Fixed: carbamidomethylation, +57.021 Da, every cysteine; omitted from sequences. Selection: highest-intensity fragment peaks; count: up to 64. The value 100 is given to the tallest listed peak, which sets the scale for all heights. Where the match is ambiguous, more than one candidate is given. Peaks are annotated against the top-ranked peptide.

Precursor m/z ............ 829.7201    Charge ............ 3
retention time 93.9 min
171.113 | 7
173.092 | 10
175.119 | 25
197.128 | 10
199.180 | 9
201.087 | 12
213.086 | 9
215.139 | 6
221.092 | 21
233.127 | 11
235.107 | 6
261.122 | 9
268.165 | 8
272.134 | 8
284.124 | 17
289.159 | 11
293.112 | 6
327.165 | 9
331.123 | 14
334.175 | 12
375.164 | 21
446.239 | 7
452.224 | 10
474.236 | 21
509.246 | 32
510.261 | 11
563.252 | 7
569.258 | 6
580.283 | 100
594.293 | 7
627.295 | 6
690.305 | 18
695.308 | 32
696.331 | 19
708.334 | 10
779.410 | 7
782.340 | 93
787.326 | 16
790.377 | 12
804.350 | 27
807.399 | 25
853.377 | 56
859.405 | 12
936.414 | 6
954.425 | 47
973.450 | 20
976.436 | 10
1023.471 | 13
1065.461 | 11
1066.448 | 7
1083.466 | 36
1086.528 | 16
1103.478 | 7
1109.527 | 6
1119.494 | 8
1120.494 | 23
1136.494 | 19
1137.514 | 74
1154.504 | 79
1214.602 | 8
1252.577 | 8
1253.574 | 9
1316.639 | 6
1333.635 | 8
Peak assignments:
m/z 580.28: y5
m/z 782.34: y7
m/z 1154.50: y11
m/z 1137.51: b10
m/z 853.38: y8
m/z 954.43: y9
m/z 1083.47: y10
m/z 695.31: y6
m/z 509.25: y4
m/z 175.12: y1
m/z 807.40: b7
m/z 1120.49: b10-NH3
m/z 221.09: b2
m/z 474.24: int PYNV
m/z 375.16: int PYN
m/z 1136.49: y11-H2O
m/z 690.31: int PYNVTD
m/z 331.12: int TDN
m/z 1023.47: b9
m/z 790.38: b7-NH3
m/z 201.09: int AE
m/z 334.18: b3
m/z 233.13: int PY-CO
m/z 289.16: y2
m/z 1065.46: y10-H2O
m/z 197.13: int PV
m/z 452.22: y3
m/z 708.33: b6
m/z 173.09: int TA
m/z 1253.57: y12
m/z 261.12: int PY
m/z 268.17: int GLP
m/z 272.13: y2-NH3
m/z 1333.64: b12
m/z 563.25: y5-NH3
m/z 171.11: int GL
m/z 1066.45: y10-NH3
m/z 779.41: a7
m/z 594.29: b5
m/z 1109.53: a10
m/z 627.30: y12^2
m/z 936.41: y9-H2O
Proposed sequence: YGLPYNVTDNPVAETASDAGYNR - very strong
Modified residues: none
Formula: C108H159N29O39
Calculated monoisotopic mass: 2486.1350 Da
Share of listed intensity explained: 80%
Observed mass: 2486.138 Da

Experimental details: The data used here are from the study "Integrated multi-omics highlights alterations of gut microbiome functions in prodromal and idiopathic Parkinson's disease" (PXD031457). Sample conditions: organism: human gut metagenome; material: feces. The protease here was trypsin. Which instrument? Q Exactive HF.